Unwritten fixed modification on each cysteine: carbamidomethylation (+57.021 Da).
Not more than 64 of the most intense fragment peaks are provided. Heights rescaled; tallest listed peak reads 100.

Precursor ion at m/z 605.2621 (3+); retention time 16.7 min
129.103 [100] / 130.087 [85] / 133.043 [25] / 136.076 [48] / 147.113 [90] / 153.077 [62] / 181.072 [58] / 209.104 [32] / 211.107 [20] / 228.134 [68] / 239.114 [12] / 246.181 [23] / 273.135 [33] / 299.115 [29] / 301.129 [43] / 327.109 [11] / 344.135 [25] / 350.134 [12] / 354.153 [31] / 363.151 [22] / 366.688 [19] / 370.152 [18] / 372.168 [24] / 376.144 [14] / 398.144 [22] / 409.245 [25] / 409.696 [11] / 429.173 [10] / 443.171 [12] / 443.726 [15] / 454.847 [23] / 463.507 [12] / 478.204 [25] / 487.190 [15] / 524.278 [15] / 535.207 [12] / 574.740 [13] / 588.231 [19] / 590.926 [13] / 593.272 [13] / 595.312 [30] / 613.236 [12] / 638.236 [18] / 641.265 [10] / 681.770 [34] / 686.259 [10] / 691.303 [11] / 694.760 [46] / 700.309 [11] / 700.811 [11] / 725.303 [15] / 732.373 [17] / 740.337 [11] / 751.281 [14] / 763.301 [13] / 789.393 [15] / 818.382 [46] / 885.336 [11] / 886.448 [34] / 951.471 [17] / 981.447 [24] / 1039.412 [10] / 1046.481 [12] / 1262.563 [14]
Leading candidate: [Carbamyl]-HYAHTDCPGHADYVK [99%]
Mods: carbamylation on the N-terminus; Formula: C78H108N24O25S; Monoisotopic mass: 1812.7638 Da; Error: +0.4 ppm; Bond coverage: 13 of 14; Protein: Elongation factor Tu, mitochondrial (TUFM, P49411); Position in protein: 124-138; Observed mass: 1812.764 Da
Explained peaks: 129.103 -> y1-H2O, 130.087 -> y1-NH3, 133.043 -> imm C(cam), 136.076 -> imm Y, 147.113 -> y1, 153.077 -> a1, 181.072 -> b1, 246.181 -> y2, 344.135 -> b2, 350.134 -> internal-ADY, 366.688 -> y6++, 372.168 -> internal-YAH, 409.245 -> y3, 443.726 -> y8++, 478.204 -> internal-PGHAD, 524.278 -> y4, 595.312 -> y5, 691.303 -> y12-H2O++, 700.309 -> y12++, 700.811 -> y12++ 13C, 732.373 -> y6, 789.393 -> y7, 886.448 -> y8, 1046.481 -> y9, 1262.563 -> y11

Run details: Sample organism: Homo sapiens. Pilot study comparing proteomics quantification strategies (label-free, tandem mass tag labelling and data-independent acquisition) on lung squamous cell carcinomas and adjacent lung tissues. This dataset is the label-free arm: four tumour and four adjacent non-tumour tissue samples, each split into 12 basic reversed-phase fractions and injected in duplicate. The sample: material: lung tissue; clinical group: lung squamous cell carcinoma tumor; method: label-free LC-MS/MS, Q Exactive, basic reversed-phase fractionation; fraction: bRPLC fraction 02. Peptides were generated by digestion with trypsin. The method of fragmentation was HCD.